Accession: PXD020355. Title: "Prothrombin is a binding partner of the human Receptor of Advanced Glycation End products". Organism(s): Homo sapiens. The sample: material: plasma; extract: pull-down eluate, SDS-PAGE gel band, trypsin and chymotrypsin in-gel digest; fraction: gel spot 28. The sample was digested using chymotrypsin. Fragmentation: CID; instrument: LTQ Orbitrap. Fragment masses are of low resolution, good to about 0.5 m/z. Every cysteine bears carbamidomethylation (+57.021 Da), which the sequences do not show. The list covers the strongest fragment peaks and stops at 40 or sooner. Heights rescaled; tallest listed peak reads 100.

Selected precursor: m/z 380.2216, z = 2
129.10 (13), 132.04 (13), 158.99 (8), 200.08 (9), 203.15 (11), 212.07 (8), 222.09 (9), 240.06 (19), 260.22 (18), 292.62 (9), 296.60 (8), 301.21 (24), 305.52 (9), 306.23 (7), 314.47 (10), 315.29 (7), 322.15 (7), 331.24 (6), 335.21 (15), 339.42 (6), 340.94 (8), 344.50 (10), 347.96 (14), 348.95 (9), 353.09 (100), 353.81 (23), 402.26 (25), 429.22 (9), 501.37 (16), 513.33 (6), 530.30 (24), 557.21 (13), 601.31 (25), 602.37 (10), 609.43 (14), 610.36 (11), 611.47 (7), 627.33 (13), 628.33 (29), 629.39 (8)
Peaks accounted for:
132.04	y1
158.99	b2
203.15	y2
212.07	b3-H2O
301.21	y6++
331.24	y3
402.26	y4
429.22	b5
513.33	y5-NH3
530.30	y5
557.21	b6
601.31	y6
602.37	y6 13C
628.33	b7
629.39	b7 13C
Best match: ASAQAKAL
Confidence in the match: 99%
Mods: none
Chemical formula: C32H58N10O11
Error: -0.0 ppm
Bonds covered: 6 of 7
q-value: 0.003
Protein: Prothrombin (F2, P00734)
Position in protein: 238-245
Order taken from the database: A1-S2